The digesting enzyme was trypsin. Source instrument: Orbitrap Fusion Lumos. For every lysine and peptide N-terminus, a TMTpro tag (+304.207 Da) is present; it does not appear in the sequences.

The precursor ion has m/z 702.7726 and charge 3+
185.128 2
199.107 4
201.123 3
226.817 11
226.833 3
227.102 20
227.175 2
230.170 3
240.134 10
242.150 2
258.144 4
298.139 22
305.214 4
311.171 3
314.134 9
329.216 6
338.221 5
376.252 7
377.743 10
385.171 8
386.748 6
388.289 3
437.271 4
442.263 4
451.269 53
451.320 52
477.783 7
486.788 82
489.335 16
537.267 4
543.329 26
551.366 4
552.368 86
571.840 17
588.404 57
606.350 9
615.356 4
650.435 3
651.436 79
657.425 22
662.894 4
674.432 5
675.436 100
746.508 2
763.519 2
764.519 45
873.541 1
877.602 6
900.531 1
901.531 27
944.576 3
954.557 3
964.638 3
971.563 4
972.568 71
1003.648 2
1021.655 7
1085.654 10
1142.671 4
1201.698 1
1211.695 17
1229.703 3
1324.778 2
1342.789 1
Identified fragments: y1 451.320; y2 552.368; y3 651.436; y4 764.519; y5 877.602; y6 964.638; y7 1021.655; b1 376.252; b2 489.335; b3 588.404; b4 675.436; b6 901.531; b7 972.568; b8 1085.654; b9 1142.671; b10 1229.703; b11 1342.789; y4-H2O 746.508; y7-H2O 1003.648; b4-H2O 657.425; b7-H2O 954.557; b10-H2O 1211.695; b11-H2O 1324.778; a6 873.541; a7 944.576; int. AI 185.128; int. PE-CO 199.107; int. SL 201.123; int. PE 227.102; int. LI 227.175; int. IGS-H2O 240.134; int. AIG 242.150; int. IGS 258.144; int. PEA 298.139; int. SPE 314.134; int. SPEA 385.171; cleaved tag 305.214
Top candidate: ALVSPEAIGSLIVTK
Estimated confidence: 99%
Molecular formula: C84[13C]14H170N18[15N]4O27
Monoisotopic mass: 2105.2957 Da
Mass error: +0.1 ppm
Neutral mass: 2105.296 Da
Stretches of unproven order: P5-E6